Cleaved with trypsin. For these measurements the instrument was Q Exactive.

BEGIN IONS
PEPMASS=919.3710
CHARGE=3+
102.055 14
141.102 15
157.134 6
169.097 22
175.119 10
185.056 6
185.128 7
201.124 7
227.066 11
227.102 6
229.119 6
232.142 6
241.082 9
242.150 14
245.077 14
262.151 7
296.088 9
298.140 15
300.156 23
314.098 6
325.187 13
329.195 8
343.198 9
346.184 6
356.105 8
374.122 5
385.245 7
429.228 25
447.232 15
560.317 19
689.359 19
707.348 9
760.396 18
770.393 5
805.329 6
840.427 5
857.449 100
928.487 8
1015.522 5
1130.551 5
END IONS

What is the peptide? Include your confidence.
LADIDQDS[Phospho]GEEDEEDSAPAELTNGR
Confidence: secure

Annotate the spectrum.
E immonium (102.06) | int(AP-CO) (141.10) | a2 (157.13) | int(AP) (169.10) | y1 (175.12) | b2 (185.13) | int(DI-CO) (201.12) | int(ED-H2O) (227.07) | int(DI) (229.12) | y2 (232.14) | int(ED) (245.08) | int(PAE) (298.14) | b3 (300.16) | y3 (346.18) | int(EED) (374.12) | y8^2+ (429.23) | y4 (447.23) | y5 (560.32) | y6 (689.36) | y7 (760.40) | y8-NH3 (840.43) | y8 (857.45) | y9 (928.49) | y10 (1015.52) | y11 (1130.55)

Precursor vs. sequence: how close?
Using the theoretical m/z of 919.3733, one obtains an error of -2.5 ppm.

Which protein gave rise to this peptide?
Paired amphipathic helix protein Sin3a (NCU02578, V5IRH1), residues 1009 to 1033.

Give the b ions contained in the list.
b2 and b3.

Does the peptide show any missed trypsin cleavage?
The peptide contains none.